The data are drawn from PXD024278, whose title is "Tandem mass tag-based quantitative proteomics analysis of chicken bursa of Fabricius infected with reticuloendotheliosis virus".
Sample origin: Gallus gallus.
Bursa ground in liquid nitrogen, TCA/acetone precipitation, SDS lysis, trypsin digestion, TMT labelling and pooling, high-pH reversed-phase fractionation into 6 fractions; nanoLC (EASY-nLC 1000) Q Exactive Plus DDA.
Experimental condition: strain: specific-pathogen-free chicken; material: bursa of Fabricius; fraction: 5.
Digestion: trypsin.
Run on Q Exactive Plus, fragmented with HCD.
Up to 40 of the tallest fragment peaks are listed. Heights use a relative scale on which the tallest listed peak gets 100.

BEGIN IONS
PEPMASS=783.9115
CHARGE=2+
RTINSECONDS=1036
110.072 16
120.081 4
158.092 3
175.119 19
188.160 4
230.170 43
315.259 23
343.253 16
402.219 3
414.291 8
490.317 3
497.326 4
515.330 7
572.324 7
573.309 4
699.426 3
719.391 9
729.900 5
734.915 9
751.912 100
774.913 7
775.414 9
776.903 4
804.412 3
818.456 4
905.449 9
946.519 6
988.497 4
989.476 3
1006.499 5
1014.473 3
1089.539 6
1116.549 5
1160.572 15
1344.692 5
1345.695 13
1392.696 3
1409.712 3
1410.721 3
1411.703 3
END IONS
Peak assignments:
175.119: y1 +R
515.330: y4 +QIV
905.449: y7 +TC[Carbamidomethyl]E
1006.499: y8 +T
343.253: b1 +[TMT6plex]-I
414.291: b2 +A
1392.696: b10
158.092: y1-NH3
988.497: y8-H2O
989.476: y8-NH3
1089.539: y9-CH4SO
1160.572: y10-CH4SO
497.326: b3-CH4SO
699.426: b5-CH4SO
1116.549: b8-CH4SO
315.259: a1
751.912: precursor-CH4SO^2
774.913: precursor-H2O^2
230.170: intact tag
775.414: precursor-H2O^2 M+1
Best candidate: [TMT6plex]-IAM[Oxidation]TTC[Carbamidomethyl]EQIVR (firm)
Matched intensity: 72%
Bond coverage: 6 of 10
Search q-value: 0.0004
From protein: CCR4-NOT transcription complex subunit 1 (CNOT1, A0A8V0ZE30)
Location: 1415-1425
Species: Gallus gallus
Neutral mass: 1565.808 Da